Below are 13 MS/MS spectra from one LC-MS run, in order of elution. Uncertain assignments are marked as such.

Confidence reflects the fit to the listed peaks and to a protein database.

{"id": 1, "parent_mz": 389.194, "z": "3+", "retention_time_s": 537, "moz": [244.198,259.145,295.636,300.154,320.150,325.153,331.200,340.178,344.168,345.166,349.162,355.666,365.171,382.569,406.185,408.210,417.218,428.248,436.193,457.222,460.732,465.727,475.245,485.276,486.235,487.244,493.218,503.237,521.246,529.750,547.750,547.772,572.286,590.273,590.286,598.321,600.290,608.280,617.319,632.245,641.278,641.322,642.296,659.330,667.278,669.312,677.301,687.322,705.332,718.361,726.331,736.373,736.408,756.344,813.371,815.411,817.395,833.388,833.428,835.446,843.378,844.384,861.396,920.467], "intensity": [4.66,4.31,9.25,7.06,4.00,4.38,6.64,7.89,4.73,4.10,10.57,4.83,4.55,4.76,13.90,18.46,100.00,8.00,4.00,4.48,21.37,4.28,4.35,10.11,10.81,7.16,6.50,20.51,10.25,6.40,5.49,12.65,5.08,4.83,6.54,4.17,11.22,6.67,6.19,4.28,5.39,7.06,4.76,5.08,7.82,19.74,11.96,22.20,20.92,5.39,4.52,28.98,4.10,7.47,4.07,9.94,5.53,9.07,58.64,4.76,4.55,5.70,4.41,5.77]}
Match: ASSSPGH(cam)GPPSK, highly likely, 90%
Explained intensity: 53%
Organism: Homo sapiens
Order not fixed by the main ion series: P10-K12
Ion assignments: 331.20 y3 | 340.18 y6^2 | 349.16 PGH(cam) internal | 406.19 PGH(cam)G internal | 408.21 y8-18^2 | 417.22 y8^2 | 428.25 y4 | 436.19 SPGH(cam) internal | 460.73 y9^2 | 485.28 y5 | 503.24 PGH(cam)GP internal | 547.77 y11^2 | 600.29 PGH(cam)GPP internal | 718.36 y7-18 | 736.37 y7 | 815.41 y8-18 | 833.43 y8 | 920.47 y9

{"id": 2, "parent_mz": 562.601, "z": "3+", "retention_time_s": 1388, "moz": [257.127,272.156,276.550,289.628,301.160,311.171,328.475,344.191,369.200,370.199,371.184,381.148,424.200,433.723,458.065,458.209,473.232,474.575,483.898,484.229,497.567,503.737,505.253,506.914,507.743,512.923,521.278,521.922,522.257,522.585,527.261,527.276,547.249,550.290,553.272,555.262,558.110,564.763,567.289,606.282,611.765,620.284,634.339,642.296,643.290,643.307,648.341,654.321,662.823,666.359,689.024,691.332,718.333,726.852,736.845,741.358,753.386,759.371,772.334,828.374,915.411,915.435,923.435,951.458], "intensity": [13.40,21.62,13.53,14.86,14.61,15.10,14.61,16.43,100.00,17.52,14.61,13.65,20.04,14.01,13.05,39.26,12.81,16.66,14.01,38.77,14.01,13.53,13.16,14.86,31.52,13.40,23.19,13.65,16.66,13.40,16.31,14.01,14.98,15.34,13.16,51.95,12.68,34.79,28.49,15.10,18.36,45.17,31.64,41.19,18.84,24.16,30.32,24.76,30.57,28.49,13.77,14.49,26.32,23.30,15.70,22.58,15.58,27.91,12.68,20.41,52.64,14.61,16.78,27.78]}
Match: (cam)-YAESSSKLEEDKDK, less likely, 15% or YAESSSKLEE(cam)DKDK, less likely, 15% or other, more likely than not, 70%
Too few site-determining ions to place the modification firmly.
Ion assignments for the leading candidate: 505.25 y4 | 923.44 b8

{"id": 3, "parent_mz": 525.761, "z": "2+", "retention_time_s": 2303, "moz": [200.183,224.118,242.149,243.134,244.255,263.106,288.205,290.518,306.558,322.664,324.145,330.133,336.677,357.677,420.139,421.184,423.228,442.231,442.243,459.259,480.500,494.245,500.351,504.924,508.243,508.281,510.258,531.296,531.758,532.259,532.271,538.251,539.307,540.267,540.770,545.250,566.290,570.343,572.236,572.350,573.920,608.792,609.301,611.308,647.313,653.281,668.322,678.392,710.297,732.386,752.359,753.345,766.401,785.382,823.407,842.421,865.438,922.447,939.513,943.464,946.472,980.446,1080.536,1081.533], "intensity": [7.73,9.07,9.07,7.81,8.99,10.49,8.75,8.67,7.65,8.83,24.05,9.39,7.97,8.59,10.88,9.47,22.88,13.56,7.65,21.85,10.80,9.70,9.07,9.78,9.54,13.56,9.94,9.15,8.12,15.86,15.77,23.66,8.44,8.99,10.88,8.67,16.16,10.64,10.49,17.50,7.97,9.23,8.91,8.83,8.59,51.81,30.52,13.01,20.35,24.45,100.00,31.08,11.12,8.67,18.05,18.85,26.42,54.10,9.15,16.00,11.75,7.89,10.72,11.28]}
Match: (cam)-AGLVDDFEK, less likely, 35% or other, more likely than not, 65%
Ion assignments: 330.13 VDD internal | 423.23 y3 | 538.25 y4 | 653.28 y5 | 752.36 y6 | 865.44 y7 | 922.45 y8

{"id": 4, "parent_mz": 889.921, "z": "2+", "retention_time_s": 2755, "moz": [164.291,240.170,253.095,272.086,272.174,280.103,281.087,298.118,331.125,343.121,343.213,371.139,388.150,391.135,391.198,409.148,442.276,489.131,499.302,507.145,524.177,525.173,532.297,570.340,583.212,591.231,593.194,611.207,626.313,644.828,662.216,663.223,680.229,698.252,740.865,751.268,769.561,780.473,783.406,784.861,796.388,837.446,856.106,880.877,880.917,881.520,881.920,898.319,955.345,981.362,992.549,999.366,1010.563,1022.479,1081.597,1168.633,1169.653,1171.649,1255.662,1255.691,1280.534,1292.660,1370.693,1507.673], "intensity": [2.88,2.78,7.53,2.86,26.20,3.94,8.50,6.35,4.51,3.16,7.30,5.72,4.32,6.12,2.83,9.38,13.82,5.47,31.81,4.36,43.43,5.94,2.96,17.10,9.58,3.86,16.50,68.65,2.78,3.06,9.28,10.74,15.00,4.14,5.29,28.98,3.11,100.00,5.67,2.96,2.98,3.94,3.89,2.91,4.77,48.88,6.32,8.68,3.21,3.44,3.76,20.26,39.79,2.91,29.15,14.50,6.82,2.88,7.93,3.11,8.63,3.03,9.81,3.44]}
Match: unidentified

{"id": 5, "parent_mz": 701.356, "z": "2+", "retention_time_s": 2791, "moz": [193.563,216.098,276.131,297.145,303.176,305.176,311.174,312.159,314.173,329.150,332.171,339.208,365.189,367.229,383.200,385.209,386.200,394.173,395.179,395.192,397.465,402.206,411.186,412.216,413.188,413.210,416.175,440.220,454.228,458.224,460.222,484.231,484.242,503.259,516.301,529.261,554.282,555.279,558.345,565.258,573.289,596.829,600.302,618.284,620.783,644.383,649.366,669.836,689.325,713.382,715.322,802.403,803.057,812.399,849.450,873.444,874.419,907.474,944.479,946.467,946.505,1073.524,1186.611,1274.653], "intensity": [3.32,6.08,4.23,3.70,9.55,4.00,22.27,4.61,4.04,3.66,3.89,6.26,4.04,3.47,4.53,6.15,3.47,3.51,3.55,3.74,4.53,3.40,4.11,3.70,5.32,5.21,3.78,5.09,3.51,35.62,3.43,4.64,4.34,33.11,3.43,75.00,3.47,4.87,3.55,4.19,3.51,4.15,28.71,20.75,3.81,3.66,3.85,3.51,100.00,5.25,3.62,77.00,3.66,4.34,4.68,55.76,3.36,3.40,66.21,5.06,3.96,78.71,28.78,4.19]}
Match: (cam)-ASLEAAIADAEQR, more likely than not, 70% or other, less likely, 30%
Ion assignments: 216.10 b2 | 303.18 y2 | 311.17 b3-18 | 314.17 LEA internal | 385.21 LEAA internal | 440.22 b4-18 | 458.22 b4 | 503.26 y4 | 529.26 b5 | 600.30 b6 | 618.28 y5 | 689.33 y6 | 713.38 b7 | 802.40 y7 | 873.44 y8 | 944.48 y9 | 1073.52 y10 | 1186.61 y11

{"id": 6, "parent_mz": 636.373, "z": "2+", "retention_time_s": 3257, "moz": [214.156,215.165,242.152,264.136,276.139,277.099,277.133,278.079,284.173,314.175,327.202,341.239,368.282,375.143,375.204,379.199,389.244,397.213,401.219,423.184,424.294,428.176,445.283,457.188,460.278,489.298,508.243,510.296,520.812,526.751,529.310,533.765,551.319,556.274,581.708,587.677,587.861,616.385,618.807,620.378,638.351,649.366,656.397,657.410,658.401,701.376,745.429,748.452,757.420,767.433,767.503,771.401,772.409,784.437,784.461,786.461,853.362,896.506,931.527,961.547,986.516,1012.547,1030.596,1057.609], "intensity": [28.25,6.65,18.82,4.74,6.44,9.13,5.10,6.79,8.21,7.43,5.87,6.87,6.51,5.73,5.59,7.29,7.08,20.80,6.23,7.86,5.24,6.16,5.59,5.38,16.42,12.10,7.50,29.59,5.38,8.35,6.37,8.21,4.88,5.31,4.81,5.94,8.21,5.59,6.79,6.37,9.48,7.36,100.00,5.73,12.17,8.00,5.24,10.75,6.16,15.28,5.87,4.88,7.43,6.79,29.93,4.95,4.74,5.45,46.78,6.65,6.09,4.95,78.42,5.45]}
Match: (cam)-ALVFQPVAELK, more likely than not, 65% or other, less likely, 35%
Ion assignments: 214.16 a2 | 242.15 b2 | 314.18 AEL internal | 375.20 VFQ internal | 389.24 y3 | 397.21 PVAE internal | 460.28 y4 | 510.30 PVAEL internal | 656.40 y6 | 767.43 y7-17 | 784.46 y7 | 931.53 y8 | 1012.55 b9 | 1030.60 y9

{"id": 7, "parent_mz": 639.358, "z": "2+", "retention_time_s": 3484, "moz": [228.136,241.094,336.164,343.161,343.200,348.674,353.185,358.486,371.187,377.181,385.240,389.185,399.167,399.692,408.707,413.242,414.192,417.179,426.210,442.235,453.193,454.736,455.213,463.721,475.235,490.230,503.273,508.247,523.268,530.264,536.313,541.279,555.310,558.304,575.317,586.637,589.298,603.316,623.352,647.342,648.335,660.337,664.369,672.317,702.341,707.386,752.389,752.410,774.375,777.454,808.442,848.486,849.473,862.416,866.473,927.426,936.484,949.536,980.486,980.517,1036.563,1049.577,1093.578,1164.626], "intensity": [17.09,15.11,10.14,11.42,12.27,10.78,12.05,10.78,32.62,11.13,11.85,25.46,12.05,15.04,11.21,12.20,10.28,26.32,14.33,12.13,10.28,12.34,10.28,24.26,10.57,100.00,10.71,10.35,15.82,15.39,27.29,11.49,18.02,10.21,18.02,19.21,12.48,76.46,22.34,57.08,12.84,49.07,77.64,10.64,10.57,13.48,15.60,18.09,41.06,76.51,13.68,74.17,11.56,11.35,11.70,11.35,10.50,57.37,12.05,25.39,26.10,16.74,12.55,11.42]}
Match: LALDLEIATYR, highly likely, 85% or other, less likely, 15%
Explained intensity: 7%
Order not fixed by the main ion series: I7-R11
Ion assignments: 413.24 b4 | 623.35 y5 | 752.39 y6 | 980.52 y8 | 1093.58 y9 | 1164.63 y10

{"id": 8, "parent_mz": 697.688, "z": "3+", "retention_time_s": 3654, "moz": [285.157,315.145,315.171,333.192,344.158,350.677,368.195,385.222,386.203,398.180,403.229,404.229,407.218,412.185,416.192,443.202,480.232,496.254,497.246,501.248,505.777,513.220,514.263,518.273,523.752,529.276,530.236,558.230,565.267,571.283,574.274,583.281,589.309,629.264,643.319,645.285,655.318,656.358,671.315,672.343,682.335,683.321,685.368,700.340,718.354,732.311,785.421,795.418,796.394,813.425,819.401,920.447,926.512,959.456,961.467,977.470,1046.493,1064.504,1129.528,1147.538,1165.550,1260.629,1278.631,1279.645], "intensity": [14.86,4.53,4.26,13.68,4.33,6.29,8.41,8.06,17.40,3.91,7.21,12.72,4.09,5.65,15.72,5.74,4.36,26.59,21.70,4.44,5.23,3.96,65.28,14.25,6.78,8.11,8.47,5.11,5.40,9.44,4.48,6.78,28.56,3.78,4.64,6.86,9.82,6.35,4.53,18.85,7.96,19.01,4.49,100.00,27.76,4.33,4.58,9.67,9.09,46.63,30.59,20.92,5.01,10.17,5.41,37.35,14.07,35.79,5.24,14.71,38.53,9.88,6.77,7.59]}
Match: (cam)-INTQWLLTSGTTEANAWK, more likely than not, 65% or other, less likely, 35%
Ion assignments: 285.16 b2 | 315.15 QW internal | 333.19 y2 | 344.16 NTQ internal | 350.68 y6-18^2 | 368.20 b3-18 | 386.20 b3 | 398.18 TQW-18 internal | 404.23 y3 | 416.19 TQW internal | 443.20 ANAW internal | 480.23 y9-18^2 | 496.25 b4-18 | 501.25 y4-17 | 514.26 b4 | 518.27 y4 | 523.75 y10-18^2 | 529.28 TQWL internal | 530.24 NTQW internal | 574.27 y11-18^2 | 583.28 y11^2 | 589.31 y5 | 672.34 a5 | 682.34 b5-18 | 683.32 b5-17 | 700.34 b5 | 718.35 y6 | 795.42 b6-18 | 796.39 b6-17 | 813.43 b6 | 819.40 y7 | 920.45 y8 | 926.51 b7 | 959.46 y9-18 | 977.47 y9 | 1046.49 y10-18 | 1064.50 y10 | 1147.54 y11-18 | 1165.55 y11 | 1260.63 y12-18 | 1278.63 y12 | 1279.65 y12 M+1

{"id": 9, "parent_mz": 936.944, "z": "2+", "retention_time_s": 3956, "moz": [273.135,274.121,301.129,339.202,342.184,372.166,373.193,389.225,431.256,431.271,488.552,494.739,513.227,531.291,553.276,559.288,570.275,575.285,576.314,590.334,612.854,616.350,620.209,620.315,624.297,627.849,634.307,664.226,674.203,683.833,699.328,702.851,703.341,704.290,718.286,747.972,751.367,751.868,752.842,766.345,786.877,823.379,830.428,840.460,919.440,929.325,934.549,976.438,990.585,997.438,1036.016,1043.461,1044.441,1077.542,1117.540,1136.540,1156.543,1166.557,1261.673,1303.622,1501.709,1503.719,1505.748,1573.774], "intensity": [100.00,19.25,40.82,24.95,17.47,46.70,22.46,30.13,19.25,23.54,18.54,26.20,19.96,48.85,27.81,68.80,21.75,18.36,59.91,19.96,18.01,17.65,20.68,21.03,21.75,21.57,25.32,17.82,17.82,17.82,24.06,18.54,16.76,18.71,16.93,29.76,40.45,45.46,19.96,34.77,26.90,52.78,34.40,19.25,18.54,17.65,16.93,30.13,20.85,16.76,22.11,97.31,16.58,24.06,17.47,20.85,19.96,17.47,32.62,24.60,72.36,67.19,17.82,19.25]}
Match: (cam)-GWAPTFLGYSMQGLC(cam)K, about even, 40% or other, about even, 60%
Ion assignments: 273.14 a2 | 301.13 b2 | 372.17 b3 | 513.23 y9-18^2 | 570.28 b5 | 699.33 b6-18 | 751.37 y13^2 | 751.87 y13^2 M+1 | 786.88 y14^2 | 823.38 y7 | 830.43 b7 | 1043.46 y9 | 1156.54 y10 | 1303.62 y11 | 1501.71 y13

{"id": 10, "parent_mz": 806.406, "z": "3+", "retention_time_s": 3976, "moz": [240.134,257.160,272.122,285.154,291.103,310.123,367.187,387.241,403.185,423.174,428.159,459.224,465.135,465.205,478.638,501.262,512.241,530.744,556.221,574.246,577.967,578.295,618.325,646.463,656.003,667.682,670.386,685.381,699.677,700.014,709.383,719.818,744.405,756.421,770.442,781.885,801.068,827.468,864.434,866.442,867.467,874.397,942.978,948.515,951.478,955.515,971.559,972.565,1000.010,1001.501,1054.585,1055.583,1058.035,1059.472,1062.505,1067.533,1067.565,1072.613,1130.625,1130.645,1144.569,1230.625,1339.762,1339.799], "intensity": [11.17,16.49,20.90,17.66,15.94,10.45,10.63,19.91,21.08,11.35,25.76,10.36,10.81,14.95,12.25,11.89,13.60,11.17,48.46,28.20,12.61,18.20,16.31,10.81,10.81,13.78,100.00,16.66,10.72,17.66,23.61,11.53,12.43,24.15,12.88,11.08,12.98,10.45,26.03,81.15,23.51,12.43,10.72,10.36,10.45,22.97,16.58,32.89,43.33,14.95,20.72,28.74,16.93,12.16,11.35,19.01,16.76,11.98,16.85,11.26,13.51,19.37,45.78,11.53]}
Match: (cam)-QVC(cam)QLPGLFSYAQHIASIDGR, less likely, 35% or other, more likely than not, 65%
Ion assignments: 257.16 a2 | 285.15 b2 | 428.16 b3-17 | 556.22 b4-17 | 618.33 y6 | 866.44 y16^2 | 1058.04 y19-18^2 | 1067.57 y10 | 1230.63 y11

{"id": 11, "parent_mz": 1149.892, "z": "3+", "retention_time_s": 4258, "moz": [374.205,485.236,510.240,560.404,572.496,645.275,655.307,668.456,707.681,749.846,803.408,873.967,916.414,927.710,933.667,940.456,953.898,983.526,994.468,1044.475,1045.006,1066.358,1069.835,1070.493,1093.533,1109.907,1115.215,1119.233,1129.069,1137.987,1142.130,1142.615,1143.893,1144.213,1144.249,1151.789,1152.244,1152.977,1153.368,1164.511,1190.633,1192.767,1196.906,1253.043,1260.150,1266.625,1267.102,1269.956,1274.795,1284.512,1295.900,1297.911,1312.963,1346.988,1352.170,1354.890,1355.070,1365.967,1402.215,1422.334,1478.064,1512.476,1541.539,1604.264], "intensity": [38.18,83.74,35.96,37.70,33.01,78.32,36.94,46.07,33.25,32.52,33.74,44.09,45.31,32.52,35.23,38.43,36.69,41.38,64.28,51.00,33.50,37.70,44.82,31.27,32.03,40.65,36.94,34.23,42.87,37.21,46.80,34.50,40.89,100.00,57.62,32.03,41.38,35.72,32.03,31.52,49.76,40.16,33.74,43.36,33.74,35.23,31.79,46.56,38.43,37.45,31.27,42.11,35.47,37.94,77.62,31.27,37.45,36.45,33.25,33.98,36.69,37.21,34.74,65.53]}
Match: (cam)-LADQC(cam)TGLQGFLVFHSFGGGTGSGFTSLLMER, less likely, 35% or other, more likely than not, 65%
Ion assignments: 485.24 b4 | 645.28 b5 | 916.41 b8 | 994.47 y19^2 | 1044.48 b9 | 1143.89 parent-18^3 | 1144.21 parent-17^3 | 1266.63 y24^2 | 1402.22 y27^2

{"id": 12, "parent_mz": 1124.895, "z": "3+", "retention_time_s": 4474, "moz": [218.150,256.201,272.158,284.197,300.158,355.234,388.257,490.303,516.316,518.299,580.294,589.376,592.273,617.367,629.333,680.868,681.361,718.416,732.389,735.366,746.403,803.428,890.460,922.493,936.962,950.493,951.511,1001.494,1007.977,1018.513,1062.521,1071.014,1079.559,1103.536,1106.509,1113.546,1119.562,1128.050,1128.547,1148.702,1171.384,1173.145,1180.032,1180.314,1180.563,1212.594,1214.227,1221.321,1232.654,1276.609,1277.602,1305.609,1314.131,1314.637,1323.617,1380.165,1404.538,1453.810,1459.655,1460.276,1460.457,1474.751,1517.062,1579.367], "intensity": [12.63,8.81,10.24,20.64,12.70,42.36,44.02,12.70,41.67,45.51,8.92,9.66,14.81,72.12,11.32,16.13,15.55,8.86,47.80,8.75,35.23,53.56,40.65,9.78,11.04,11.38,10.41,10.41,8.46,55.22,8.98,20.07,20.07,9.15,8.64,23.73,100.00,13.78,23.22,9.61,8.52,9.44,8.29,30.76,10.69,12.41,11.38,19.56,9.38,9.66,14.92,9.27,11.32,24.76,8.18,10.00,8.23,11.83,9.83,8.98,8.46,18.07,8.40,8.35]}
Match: (cam)-LLAYVEGFQEDLNTTFNQLTQSASEQGLAK, more likely than not, 75% or other, less likely, 25%
Ion assignments: 218.15 y2 | 256.20 a2 | 284.20 b2 | 355.23 b3 | 388.26 y4 | 490.30 a4 | 516.32 y5 | 518.30 b4 | 617.37 b5 | 718.42 a6 | 732.39 y7 | 746.40 b6 | 803.43 b7 | 890.46 y9 | 950.49 b8 | 1001.49 y10-17 | 1018.51 y10 | 1119.56 y11 | 1232.65 y12 | 1276.61 y23-18^2 | 1305.61 b11-17 | 1314.13 y24^2 | 1314.64 y24^2 M+1 | 1474.75 y14

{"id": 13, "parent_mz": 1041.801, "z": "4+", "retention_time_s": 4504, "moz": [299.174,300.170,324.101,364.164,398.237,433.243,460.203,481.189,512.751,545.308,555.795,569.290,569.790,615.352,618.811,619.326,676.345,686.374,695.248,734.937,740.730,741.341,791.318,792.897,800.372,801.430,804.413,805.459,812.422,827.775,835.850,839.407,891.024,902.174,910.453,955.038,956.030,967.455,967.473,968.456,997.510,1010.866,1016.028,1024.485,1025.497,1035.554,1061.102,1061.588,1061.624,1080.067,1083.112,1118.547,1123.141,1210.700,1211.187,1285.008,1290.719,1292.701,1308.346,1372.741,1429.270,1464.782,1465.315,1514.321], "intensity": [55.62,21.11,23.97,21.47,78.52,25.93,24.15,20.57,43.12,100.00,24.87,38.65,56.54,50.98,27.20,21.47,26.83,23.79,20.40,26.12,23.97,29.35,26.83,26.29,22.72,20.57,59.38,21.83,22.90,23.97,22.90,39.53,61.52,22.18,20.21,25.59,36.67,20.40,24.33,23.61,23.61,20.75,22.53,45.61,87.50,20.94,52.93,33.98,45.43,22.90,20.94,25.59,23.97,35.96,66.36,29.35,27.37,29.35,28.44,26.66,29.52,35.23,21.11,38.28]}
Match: (cam)-VAAVFMQYGIVANYC(cam)WLLVEGLYLHNLLGLATLPER, about even, 40% or other, about even, 60%
Ion assignments: 299.17 b3 | 398.24 b4 | 433.24 YGIV internal | 460.20 C(cam)WL internal | 545.31 b5 | 615.35 y5 | 676.35 b6 | 686.37 y6 | 804.41 b7 | 805.46 y14^2 | 955.04 y17^2 | 967.47 b8 | 1024.49 b9 | 1061.10 y19^2 | 1210.70 y21^2 | 1290.72 y22^2 | 1429.27 y24^2 | 1464.78 y25^2 | 1514.32 y26^2

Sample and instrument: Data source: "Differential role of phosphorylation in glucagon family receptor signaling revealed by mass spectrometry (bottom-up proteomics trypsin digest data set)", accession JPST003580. Sample: Homo sapiens. The study asks which C-terminal tail residues of glucagon-family class B1 GPCRs (GCGR, GIPR, GLP-1R) become phosphorylated after agonist stimulation. In this bottom-up dataset, HEK293-derived cells transiently expressing FLAG-tagged GCGR or GIPR were stimulated for 10 min with 1 µM native peptide agonist or DMSO vehicle. In a further GCGR experiment, cells were treated with a biotinylated agonist or antagonist and the receptor was enriched on streptavidin. Receptors were immunoprecipitated or enriched and digested with trypsin for phosphopeptide quantification. Recorded for this sample: strain: FreeStyle 293-F; material: cells; treatment: glucagon (1-29); dose: 1 µM; time: 10 min. Digestion of the proteins employed trypsin.